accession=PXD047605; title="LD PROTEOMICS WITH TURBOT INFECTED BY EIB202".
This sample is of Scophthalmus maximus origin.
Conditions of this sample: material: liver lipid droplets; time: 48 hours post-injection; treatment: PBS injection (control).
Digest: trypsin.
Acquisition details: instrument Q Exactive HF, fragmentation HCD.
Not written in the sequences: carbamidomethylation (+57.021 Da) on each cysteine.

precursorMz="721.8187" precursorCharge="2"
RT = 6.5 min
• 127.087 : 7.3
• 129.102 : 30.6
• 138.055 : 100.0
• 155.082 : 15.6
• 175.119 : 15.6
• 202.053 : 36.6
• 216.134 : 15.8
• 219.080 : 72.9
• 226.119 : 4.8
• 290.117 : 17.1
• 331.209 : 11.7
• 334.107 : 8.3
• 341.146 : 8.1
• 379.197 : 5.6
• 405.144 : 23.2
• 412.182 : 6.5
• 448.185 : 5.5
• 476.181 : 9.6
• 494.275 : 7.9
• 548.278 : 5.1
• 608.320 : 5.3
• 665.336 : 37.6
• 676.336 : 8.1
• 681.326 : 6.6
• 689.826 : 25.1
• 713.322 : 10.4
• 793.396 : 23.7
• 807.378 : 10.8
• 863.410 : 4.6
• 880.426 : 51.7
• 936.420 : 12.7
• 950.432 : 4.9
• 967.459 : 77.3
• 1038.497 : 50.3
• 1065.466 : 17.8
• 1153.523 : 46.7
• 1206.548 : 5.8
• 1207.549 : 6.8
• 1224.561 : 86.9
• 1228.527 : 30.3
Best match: AM(ox)ADASSQGNYGVR, 99%
Elemental formula: C57H91N19O23S; Calculated mass: 1441.6256 Da; Precursor error: -1.9 ppm; Bonds covered: 11 of 13; Observed mass: 1441.623 Da; Order not shown by the fragments: A1-M2, G12-V13
Explained peaks:
m/z 155.08: b2-CH4SO
m/z 175.12: y1
m/z 219.08: b2
m/z 226.12: b3-CH4SO
m/z 290.12: b3
m/z 331.21: y3
m/z 334.11: M(ox)AD internal
m/z 341.15: b4-CH4SO
m/z 405.14: b4
m/z 412.18: b5-CH4SO
m/z 448.19: a5
m/z 476.18: b5
m/z 494.28: y4
m/z 608.32: y5
m/z 665.34: y6
m/z 689.83: prec-CH4SO++
m/z 793.40: y7
m/z 880.43: y8
m/z 950.43: y9-NH3
m/z 967.46: y9
m/z 1038.50: y10
m/z 1153.52: y11
m/z 1206.55: y12-H2O
m/z 1207.55: y12-H2O isotope
m/z 1224.56: y12
Likely also present: SKYEEMQTSANR/2 at m/z 722.33, with b2 216.13, b3 379.20, y5 548.28, y6 676.34, y7 807.38, y8 936.42, y9 1065.47, y10 1228.53